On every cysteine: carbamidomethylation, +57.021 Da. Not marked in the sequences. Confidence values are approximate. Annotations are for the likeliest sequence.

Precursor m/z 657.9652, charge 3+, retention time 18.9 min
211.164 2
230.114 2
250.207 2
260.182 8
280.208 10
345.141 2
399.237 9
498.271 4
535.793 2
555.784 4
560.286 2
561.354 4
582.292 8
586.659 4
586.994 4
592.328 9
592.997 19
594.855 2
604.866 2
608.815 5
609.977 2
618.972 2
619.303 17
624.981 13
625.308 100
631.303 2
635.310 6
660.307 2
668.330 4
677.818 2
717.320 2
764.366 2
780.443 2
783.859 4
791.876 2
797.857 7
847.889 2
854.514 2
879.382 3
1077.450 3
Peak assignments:
625.308  prec-H3PO4+++
280.208  y_2+
399.237  y_6++
797.857  b_13-H3PO4++
635.310  b_5+
555.784  y_9-H3PO4++
498.271  y_8-H3PO4++
879.382  b_7+
1077.450  b_9-H3PO4+
791.876  y_13-H3PO4++
780.443  y_6-NH3+
677.818  y_11-H3PO4++
Potential peptides: {"ER[Label:13C(6)]EVDEDS[Phospho]EPER[Label:13C(6)]EVR[Label:13C(6)]": "high"}
Calculated mass: 1970.8717 Da; Mass error: +1.1 ppm; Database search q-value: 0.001; From protein: Ubiquitin carboxyl-terminal hydrolase 39 (USP39, Q53GS9); Species: Homo sapiens; Residues whose order the peaks leave open: E1-D5, E6-D7, S8-E9, P10-E13, V14-R15

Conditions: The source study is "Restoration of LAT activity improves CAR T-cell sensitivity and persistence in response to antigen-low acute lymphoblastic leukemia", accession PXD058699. Taxon: Homo sapiens. The sample: strain: Jurkat (CD22BBz CAR clone) co-incubated with NALM6; material: cells; time: 15 min co-incubation; extract: phosphopeptides (TiO2 and Fe-NTA enrichment); fraction: high pH fraction 6. Digest: trypsin. The mass spectrometer used was Q Exactive HF-X, with HCD as the fragmentation method.